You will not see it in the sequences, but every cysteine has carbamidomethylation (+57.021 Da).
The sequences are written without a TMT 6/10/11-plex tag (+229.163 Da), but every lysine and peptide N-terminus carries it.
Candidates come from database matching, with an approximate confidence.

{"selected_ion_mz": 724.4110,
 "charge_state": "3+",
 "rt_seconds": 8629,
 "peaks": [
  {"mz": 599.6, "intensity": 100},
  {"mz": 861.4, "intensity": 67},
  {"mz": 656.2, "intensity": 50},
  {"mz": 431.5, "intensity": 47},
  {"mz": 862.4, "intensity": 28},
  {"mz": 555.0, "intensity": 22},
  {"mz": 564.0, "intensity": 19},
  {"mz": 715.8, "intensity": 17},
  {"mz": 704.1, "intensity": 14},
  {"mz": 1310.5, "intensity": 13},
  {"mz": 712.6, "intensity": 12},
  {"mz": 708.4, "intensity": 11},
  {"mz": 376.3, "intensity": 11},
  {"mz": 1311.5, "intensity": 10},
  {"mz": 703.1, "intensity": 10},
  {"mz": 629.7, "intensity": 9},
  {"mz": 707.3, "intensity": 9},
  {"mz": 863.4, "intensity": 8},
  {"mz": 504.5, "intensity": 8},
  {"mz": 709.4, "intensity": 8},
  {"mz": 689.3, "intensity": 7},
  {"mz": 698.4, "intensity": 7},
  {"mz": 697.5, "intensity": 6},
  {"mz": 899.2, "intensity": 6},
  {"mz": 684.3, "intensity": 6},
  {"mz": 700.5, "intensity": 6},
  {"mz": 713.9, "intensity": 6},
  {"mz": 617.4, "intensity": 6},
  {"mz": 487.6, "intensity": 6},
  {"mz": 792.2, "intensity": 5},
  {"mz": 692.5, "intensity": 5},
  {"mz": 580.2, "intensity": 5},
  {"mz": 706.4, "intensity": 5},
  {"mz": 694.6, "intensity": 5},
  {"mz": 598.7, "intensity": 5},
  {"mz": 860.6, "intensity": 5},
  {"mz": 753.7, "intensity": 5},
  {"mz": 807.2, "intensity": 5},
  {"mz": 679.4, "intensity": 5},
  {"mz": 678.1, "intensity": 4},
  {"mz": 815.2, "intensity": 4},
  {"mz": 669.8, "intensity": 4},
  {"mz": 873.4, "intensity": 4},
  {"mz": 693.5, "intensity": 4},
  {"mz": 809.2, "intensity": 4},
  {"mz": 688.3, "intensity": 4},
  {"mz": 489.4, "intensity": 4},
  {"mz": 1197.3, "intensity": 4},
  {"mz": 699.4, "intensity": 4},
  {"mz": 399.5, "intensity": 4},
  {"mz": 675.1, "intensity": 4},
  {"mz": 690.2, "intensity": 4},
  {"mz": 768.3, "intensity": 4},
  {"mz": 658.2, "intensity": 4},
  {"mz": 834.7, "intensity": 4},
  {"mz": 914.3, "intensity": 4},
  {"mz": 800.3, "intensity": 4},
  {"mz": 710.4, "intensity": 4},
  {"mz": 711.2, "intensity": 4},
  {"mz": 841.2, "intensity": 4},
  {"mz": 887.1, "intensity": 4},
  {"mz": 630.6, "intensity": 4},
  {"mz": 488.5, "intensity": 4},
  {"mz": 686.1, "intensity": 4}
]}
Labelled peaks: 376.3 -> y1+; 431.5 -> y5++; 504.5 -> y2+; 555.0 -> b9-H2O++; 564.0 -> b9++; 599.6 -> b10++; 617.4 -> y3+; 656.2 -> b11++; 700.5 -> b5+; 815.2 -> b6+; 861.4 -> y5+; 862.4 -> y5+ isotope; 1310.5 -> b11+; 1311.5 -> b11+ isotope
Top hit: ENAGVDPTLAIPM[Oxidation]IQK
Certainty: very high
Close rivals: none found
Monoisotopic mass: 2170.2073 Da
Matched intensity: 58%
Cleavages seen: 8 of 15
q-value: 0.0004
From protein: G-patch domain and KOW motifs-containing protein (GPKOW, Q92917)
Protein's organism: Homo sapiens
Observed mass: 2170.211 Da
Order not fixed by the main ion series: E1-V5, P7-L9, P12-M13

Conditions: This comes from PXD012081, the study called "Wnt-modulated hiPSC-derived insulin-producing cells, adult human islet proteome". Sample source (organism): Homo sapiens. Sample conditions: run type: fraction series; material: hiPSC-derived pancreatic endocrine cells and adult pancreatic islets (mixed in TMT pool); extract: basic pH reversed-phase peptide fraction. The peptides come from proteins digested with trypsin. Fragmentation was carried out by CID, with Orbitrap Fusion as the instrument. Fragments were measured at unit resolution, so match them within 0.5 m/z.